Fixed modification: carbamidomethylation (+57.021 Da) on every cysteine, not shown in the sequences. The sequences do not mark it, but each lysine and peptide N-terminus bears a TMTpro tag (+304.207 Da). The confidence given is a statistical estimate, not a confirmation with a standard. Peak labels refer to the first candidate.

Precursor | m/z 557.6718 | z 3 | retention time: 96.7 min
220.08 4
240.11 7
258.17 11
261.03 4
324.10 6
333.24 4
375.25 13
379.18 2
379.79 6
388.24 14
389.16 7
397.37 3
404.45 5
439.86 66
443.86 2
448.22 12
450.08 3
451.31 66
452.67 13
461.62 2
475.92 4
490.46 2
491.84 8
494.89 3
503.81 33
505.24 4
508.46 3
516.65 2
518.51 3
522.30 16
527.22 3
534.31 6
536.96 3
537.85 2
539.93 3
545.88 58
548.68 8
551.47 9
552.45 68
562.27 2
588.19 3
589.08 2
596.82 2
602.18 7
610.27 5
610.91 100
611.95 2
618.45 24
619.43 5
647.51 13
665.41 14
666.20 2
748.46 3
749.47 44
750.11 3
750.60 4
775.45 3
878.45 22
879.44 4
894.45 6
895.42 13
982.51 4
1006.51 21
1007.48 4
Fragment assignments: 333.24 y3^2+, 375.25 b4^2+, 388.24 y4-H2O^2+, 397.37 y4^2+, 439.86 b5^2+, 451.31 y1, 452.67 y5-H2O^2+, 503.81 b6^2+, 505.24 b2, 527.22 y6^2+, 534.31 y2-H2O, 551.47 b7-H2O^2+, 552.45 y2, 610.91 b8^2+, 618.45 b3, 619.43 b3 iso1, 647.51 y3-H2O, 665.41 y3, 749.47 b4, 775.45 y4-H2O, 878.45 b5, 879.44 b5 iso1, 1006.51 b6, 1007.48 b6 iso1
Best candidate: VTLMEQLTK (prob. 0.99)
Elemental formula: C62[13C]14H133N13[15N]4O21S
Calculated monoisotopic mass: 1669.9934 Da
Precursor mass error: +0.1 ppm
Bonds covered: 7 of 8
From protein: Glucose 1,6-bisphosphate synthase (Pgm2l1, Q8CAA7)
Protein positions: 468-476
Organism: Mus musculus
Measured neutral mass: 1669.994 Da
Order taken from the database: V1-T2

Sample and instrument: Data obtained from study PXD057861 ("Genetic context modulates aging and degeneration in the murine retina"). Sample from Mus musculus. Conditions of this sample: material: retina; mixed conditions: nine mouse strains at 4, 12 and 18 months, both sexes, plus pooled carrier channel. Digested with trypsin. The spectra come from Orbitrap Eclipse, and fragmentation was by CID. Fragment tolerance: 0.5 m/z.